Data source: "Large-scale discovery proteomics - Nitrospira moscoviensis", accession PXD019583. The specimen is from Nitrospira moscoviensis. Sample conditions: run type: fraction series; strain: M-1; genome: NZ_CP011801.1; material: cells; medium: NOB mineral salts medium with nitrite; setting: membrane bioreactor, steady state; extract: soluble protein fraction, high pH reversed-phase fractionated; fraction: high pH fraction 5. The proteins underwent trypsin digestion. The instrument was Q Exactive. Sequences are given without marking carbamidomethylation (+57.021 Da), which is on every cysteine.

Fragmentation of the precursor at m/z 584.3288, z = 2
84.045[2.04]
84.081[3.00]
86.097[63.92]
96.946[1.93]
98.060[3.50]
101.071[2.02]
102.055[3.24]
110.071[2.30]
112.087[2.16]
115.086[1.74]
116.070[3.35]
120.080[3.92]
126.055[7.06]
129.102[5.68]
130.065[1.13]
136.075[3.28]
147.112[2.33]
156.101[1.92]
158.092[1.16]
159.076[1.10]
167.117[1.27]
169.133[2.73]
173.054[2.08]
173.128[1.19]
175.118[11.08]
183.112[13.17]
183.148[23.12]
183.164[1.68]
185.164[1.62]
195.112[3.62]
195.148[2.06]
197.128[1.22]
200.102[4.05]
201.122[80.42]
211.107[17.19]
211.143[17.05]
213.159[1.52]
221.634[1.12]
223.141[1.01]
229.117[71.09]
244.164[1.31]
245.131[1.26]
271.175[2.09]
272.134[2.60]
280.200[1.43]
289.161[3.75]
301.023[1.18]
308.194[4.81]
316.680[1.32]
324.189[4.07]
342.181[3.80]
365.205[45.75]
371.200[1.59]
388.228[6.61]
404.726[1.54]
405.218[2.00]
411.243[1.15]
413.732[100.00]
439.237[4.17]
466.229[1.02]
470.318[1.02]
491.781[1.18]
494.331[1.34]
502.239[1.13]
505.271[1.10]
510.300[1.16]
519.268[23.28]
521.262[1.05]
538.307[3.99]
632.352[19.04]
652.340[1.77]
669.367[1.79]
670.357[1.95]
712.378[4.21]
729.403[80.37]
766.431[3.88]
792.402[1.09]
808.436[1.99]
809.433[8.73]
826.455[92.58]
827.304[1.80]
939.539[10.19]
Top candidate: EVLPPLMVNR
Reliability: 0.99
Not ruled out: none in contention
Mods: none
Chemical formula: C52H90N14O14S
Calculated monoisotopic mass: 1166.6482 Da
Precursor mass error: -4.4 ppm
Intensity explained: 87%
Protein's organism: Nitrospira moscoviensis
Order not fixed by the main ion series: E1-V2
Ion assignments: [(84.045, "immonium E-H2O"), (86.097, "immonium L/I"), (102.055, "a1"), (112.087, "immonium R-NH3"), (158.092, "y1-NH3"), (167.117, "internal PP-CO"), (175.118, "y1"), (183.148, "internal LP-CO"), (185.164, "internal VL-CO"), (195.112, "internal PP"), (201.122, "a2"), (211.107, "b2-H2O"), (211.143, "internal LP"), (213.159, "internal VL"), (229.117, "b2"), (245.131, "internal LM"), (272.134, "y2-NH3"), (289.161, "y2"), (308.194, "internal LPP"), (316.680, "y5++"), (324.189, "b3-H2O"), (342.181, "internal PLM"), (365.205, "y6++"), (371.200, "y3-NH3"), (388.228, "y3"), (405.218, "y7-NH3++"), (413.732, "y7++"), (439.237, "internal PPLM"), (502.239, "y4-NH3"), (519.268, "y4"), (632.352, "y5"), (712.378, "y6-NH3"), (729.403, "y6"), (809.433, "y7-NH3"), (826.455, "y7"), (939.539, "y8")]